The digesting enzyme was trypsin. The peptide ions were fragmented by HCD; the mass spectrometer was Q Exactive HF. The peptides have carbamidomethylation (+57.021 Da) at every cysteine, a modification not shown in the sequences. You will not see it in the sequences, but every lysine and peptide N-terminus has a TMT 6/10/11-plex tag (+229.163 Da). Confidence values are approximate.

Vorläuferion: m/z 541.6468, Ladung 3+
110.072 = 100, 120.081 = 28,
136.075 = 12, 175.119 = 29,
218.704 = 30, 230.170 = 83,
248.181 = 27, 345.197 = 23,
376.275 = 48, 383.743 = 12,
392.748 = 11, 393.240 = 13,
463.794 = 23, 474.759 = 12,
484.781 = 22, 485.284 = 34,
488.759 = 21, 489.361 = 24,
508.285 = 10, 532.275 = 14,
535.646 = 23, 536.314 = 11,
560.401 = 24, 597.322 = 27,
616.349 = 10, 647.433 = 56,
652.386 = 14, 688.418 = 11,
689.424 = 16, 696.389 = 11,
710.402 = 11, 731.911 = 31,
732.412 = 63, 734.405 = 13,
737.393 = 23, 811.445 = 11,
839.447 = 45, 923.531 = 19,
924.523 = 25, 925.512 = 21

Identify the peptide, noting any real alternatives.
THELEHSAIK (high)

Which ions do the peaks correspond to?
{"imm H": 110.072, "tag ion": 230.170, "y(4)": 647.433, "y(1)": 376.275, "b(5)": 839.447, "b(3)": 597.322, "y(3)": 560.401, "y(2)": 489.361, "prec-H2O^3": 535.646, "b(6)^2": 488.759, "b(7)^2": 532.275, "y(5)-H2O^2": 383.743, "y(5)^2": 392.748, "b(4)": 710.402}

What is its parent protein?
Phosphorylase b kinase regulatory subunit (Phkb, Q5RKH5), residues 111 to 120.

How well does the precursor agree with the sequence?
The computed m/z is 541.6471; the error is therefore -0.5 ppm.

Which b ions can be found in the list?
b3, b4, b5, b6 and b7.

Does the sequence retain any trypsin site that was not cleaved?
No site was missed.